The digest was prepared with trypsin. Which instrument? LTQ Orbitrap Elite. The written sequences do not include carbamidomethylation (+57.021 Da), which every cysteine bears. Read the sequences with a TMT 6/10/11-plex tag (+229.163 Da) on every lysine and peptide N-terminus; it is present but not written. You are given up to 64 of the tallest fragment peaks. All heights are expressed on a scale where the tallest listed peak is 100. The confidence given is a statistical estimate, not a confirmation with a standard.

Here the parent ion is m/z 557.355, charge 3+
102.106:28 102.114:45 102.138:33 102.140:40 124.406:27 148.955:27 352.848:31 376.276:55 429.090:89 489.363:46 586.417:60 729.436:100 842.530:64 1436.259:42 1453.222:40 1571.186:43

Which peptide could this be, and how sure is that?
LALSDLLEPLK - very high, 99%

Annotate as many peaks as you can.
y1	376.276
y2	489.363
y3	586.417
b5	729.436
b6	842.530